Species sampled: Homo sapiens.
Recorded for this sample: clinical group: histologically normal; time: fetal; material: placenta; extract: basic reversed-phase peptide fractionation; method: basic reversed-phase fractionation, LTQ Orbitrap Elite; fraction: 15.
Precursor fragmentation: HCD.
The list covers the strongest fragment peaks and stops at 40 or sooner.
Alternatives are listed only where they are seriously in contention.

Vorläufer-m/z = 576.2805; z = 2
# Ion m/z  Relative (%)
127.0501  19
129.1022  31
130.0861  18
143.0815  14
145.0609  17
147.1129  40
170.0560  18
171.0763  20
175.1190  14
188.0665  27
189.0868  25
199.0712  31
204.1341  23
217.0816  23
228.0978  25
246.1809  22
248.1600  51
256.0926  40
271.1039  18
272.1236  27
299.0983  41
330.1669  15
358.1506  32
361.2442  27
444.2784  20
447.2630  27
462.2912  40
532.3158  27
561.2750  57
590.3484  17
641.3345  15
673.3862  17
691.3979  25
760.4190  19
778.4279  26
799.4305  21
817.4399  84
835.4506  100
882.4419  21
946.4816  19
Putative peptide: (+43.01)-GSEGSTQTLTK - almost certain
PTMs: carbamylation on the N-terminus; Calculated monoisotopic mass: 1150.5466 Da; Cleavages seen: 9 of 10
Peaks accounted for: int(GS-H2O) 127.0501 | y1-H2O+ 129.1022 | y1-NH3+ 130.0861 | int(GS) 145.0609 | y1+ 147.1129 | b2-H2O+ 170.0560 | int(ST-H2O) 171.0763 | b2+ 188.0665 | int(ST) 189.0868 | int(SE-H2O) 199.0712 | int(SE) 217.0816 | y2+ 248.1600 | b3-H2O+ 299.0983 | y3+ 361.2442 | y4-H2O+ 444.2784 | y4+ 462.2912 | y5+ 590.3484 | y6-H2O+ 673.3862 | y6+ 691.3979 | y7-H2O+ 760.4190 | y7+ 778.4279 | y8-H2O+ 817.4399 | y8+ 835.4506 | y9-H2O+ 946.4816